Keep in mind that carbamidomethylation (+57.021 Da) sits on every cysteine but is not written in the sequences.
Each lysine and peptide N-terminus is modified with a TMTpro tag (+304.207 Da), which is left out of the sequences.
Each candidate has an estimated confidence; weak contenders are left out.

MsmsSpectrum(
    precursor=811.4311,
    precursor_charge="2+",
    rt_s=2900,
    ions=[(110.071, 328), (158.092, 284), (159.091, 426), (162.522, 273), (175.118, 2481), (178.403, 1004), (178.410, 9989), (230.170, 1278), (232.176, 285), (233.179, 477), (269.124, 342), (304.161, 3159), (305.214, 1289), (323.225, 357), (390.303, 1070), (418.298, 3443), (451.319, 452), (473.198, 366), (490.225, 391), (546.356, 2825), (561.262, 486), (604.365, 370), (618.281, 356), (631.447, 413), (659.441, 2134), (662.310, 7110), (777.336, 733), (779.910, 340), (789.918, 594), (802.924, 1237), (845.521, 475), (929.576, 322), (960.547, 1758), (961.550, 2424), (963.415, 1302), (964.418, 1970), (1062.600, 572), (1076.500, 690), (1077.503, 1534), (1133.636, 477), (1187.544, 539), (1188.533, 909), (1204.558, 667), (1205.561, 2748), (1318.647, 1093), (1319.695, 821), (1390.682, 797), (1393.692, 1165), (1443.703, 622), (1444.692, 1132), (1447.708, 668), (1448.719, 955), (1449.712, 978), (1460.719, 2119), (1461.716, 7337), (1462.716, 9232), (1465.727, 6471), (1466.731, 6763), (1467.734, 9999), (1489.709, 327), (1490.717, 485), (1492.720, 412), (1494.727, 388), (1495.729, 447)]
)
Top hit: LQIWDTAGQ[+0.9840]ER - 0.40 / LQLWDTAGQ[+0.9840]ER - 0.40 / IQLWDTAGQ[+0.9840]ER - 0.15
Measured neutral mass: 1620.848 Da
Explained peaks for the first candidate:
y1: 175.118
y2: 304.161
y4: 490.225
y5: 561.262
y6: 662.310
y7: 777.336
y8: 963.415
y9: 1076.500
y10: 1204.558
b1: 418.298
b2: 546.356
b3: 659.441
b4: 845.521
b5: 960.547
y1-NH3: 158.092
y4-NH3: 473.198
a1: 390.303
a3: 631.447
Imm-W: 159.091
intact tag: 305.214

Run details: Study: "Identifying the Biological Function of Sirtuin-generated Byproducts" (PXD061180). The sample was prepared from Homo sapiens. Experimental condition: strain: HCT116; material: cell lysate; extract: soluble fraction after 48-58 °C heat gradient; multiplexed treatments: water control, O-acetyl-ADP-ribose, ADP-ribose, nicotinamide, NAD, AMP (1 mM each). Cleaved with trypsin. The peptide ions were fragmented by HCD; the mass spectrometer was Orbitrap Fusion Lumos.